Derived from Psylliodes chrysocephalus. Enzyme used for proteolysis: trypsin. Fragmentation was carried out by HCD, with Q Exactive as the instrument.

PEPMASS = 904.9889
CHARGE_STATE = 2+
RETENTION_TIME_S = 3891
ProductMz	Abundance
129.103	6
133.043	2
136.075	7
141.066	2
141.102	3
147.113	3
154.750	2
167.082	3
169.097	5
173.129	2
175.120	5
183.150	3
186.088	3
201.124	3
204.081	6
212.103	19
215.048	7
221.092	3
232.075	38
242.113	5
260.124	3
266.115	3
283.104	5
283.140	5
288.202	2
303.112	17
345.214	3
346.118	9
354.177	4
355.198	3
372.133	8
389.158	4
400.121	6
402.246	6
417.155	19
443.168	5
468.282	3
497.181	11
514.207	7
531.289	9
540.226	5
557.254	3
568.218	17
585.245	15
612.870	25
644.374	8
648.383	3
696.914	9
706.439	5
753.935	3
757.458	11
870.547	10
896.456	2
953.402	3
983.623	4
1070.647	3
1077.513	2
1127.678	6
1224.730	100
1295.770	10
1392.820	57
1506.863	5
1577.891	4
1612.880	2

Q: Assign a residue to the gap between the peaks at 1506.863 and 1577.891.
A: The difference is 71.028, which corresponds to alanine (A), residue mass 71.037.

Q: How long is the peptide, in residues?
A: 17 amino acid residues.

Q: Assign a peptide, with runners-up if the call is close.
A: AC[+57.0215]ANPAPGSIILLENLR
Certainty: confident
Other candidates: none found

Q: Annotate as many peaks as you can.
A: C(cam) immonium 133.043, PA-CO internal 141.102, PA internal 169.097, SI-CO internal 173.129, y(1) 175.120, AN internal 186.088, SI internal 201.124, a(2) 204.081, NP internal 212.103, b(2) 232.075, PGS internal 242.113, ANP internal 283.140, y(2) 288.202, b(3) 303.112, C[+57.0215]AN internal 346.118, ANPA internal 354.177, PGSI internal 355.198, a(4) 389.158, y(3) 402.246, b(4) 417.155, C[+57.0215]ANP internal 443.168, PGSII internal 468.282, b(5)-NH3 497.181, b(5) 514.207, y(4) 531.289, a(6) 557.254, b(6)-NH3 568.218, b(6) 585.245, y(11)(2+) 612.870, y(5) 644.374, y(12)(2+) 648.383, y(13)(2+) 696.914, y(14)(2+) 753.935, y(6) 757.458, y(7) 870.547, y(8) 983.623, y(9) 1070.647, y(10) 1127.678, y(11) 1224.730, y(12) 1295.770, y(13) 1392.820, y(14) 1506.863, y(15) 1577.891